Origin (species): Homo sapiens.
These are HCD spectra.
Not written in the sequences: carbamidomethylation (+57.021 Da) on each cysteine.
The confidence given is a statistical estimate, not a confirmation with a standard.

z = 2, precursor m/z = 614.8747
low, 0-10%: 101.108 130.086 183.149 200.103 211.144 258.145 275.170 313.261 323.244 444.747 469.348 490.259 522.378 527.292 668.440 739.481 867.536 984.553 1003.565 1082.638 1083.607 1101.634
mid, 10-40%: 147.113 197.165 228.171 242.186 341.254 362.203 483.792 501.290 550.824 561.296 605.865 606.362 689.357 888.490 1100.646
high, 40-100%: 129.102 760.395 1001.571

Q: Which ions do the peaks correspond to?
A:
- 147.113: y1
- 275.170: y2
- 362.203: y3
- 490.259: y4
- 561.296: y5
- 689.357: y6
- 760.395: y7
- 888.490: y8
- 444.747: y8++
- 1001.571: y9
- 501.290: y9++
- 1100.646: y10
- 550.824: y10++
- 228.171: b2
- 341.254: b3
- 469.348: b4
- 668.440: b6
- 739.481: b7
- 867.536: b8
- 1082.638: b10
- 129.102: y1-H2O
- 130.086: y1-NH3
- 258.145: y2-NH3
- 984.553: y9-NH3
- 1083.607: y10-NH3
- 211.144: b2-NH3
- 323.244: b3-H2O
- 522.378: b5-H2O
- 101.108: a1
- 313.261: a3
- 605.865: precursor-H2O++
- 606.362: precursor-NH3++
- 200.103: int AQ
- 242.186: int LK

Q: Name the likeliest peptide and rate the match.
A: KVLKAQAQSQK
How sure: high

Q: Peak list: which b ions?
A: b2, b3, b4, b6, b7, b8 and b10.

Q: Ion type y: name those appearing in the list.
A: y1, y2, y3, y4, y5, y6, y7, y8, y9 and y10.

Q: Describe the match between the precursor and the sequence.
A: The expected m/z is 614.8722, making the error +4.0 ppm.

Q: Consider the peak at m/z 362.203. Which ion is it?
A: You are looking at y3 at m/z 362.203, which corresponds to the last 3 residues (SQK), charge 1+.